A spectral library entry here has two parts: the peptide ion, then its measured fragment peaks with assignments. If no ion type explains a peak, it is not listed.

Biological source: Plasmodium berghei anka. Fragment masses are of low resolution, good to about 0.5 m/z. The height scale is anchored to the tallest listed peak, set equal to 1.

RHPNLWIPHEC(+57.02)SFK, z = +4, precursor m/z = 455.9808
904.27;1.00 y7 | 294.17;0.96 y2 | 159.12;0.59 imm W | 147.26;0.55 y1 | 452.46;0.51 y7²⁺
618.22;0.49 b5 | 253.28;0.47 b4²⁺ | 905.24;0.47 y7+i | 266.18;0.37 a2 | 670.22;0.36 y5
505.21;0.30 b4 | 807.19;0.28 y6 | 576.28;0.28 b9²⁺ | 541.16;0.26 y4 | 402.88;0.26 b6²⁺
381.13;0.25 y3 | 804.33;0.18 b6 | 917.33;0.17 b7
Confidence: firm, 99%

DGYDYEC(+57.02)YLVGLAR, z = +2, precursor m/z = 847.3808
1080.48;1.00 y9 | 951.44;0.95 y8 | 416.23;0.71 y4 | 1358.61;0.64 y11 | 1243.58;0.63 y10
791.42;0.42 y7 | 515.28;0.41 y5 | 628.33;0.37 y6 | 1081.43;0.25 y9+i | 952.38;0.24 y8+i
451.12;0.22 b4 | 1244.56;0.22 y10+i | 175.15;0.21 y1 | 246.12;0.19 y2 | 1359.65;0.17 y11+i
229.13;0.16 y2-NH3 | 336.10;0.14 b3 | 417.10;0.14 y4+i | 173.07;0.12 b2 | 399.18;0.11 y4-NH3
497.26;0.11 y5-H2O | 433.16;0.10 b4-H2O | 157.09;0.10 y1-H2O
Confidence: firm, 99%

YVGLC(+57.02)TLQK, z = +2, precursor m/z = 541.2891
235.20;1.00 a2 | 819.28;0.78 y7 | 820.28;0.32 y7+i | 649.28;0.18 y5 | 263.14;0.14 b2
489.23;0.12 y4 | 258.20;0.11 y2-NH3 | 275.25;0.11 y2 | 147.14;0.10 y1 | 320.20;0.10 b3
388.23;0.09 y3 | 257.21;0.06 y2-H2O
Confidence: firm, 99%

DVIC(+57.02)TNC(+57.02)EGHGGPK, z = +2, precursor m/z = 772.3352
187.09;1.00 a2 | 1216.32;0.80 y11 | 1056.33;0.74 y10 | 215.14;0.70 b2 | 955.25;0.45 y9
358.18;0.38 y4 | 552.19;0.35 y6 | 1217.28;0.34 y11+i | 841.27;0.30 y8 | 1057.36;0.27 y10+i
495.21;0.23 y5 | 681.24;0.20 y7 | 956.28;0.20 y9+i | 328.17;0.18 b3 | 1199.28;0.16 y11-NH3
1329.45;0.16 y12 | 244.12;0.15 y2 | 1198.33;0.14 y11-H2O | 608.61;0.13 y11²⁺ | 938.22;0.12 y9-NH3
301.20;0.11 y3 | 665.17;0.11 y12²⁺ | 1039.27;0.10 y10-NH3 | 1038.28;0.09 y10-H2O | 1330.46;0.09 y12+i
842.19;0.09 y8+i | 553.20;0.09 y6+i | 663.16;0.07 y7-H2O | 226.17;0.06 y2-H2O | 1200.31;0.06 y11-NH3+i
682.21;0.06 y7+i | 699.22;0.06 b13²⁺ | 284.16;0.05 y3-NH3 | 488.20;0.05 b4
Confidence: firm, 99%